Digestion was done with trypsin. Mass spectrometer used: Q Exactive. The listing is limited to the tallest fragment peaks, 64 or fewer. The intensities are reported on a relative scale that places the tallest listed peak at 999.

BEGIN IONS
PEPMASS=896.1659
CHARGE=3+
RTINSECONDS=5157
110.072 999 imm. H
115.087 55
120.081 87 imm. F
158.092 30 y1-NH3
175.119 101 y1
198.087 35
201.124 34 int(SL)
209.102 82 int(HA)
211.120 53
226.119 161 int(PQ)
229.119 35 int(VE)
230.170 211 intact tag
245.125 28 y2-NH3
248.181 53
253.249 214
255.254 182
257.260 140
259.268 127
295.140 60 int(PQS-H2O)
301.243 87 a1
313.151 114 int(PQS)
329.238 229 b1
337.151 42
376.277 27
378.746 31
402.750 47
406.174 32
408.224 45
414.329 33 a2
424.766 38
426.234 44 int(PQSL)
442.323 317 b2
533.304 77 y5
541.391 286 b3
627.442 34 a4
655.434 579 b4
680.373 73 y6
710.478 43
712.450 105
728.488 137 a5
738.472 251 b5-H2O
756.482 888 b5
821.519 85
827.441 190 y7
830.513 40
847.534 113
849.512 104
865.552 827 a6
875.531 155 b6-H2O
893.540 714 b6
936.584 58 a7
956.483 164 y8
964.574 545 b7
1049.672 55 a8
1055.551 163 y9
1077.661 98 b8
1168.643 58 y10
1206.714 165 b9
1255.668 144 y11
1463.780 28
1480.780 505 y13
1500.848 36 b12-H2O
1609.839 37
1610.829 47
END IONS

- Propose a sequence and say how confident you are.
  {"[TMT6plex]-VIVNTHAIEPQSLVEFFGTLSR": 0.99}

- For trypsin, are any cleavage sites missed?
  No missed cleavages.

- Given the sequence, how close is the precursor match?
  From the calculated m/z, 896.1637, an error of +2.4 ppm follows.

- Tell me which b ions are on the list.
  b1, b2, b3, b4, b5, b6, b7, b8 and b9.

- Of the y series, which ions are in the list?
  y1, y5, y6, y7, y8, y9, y10, y11 and y13.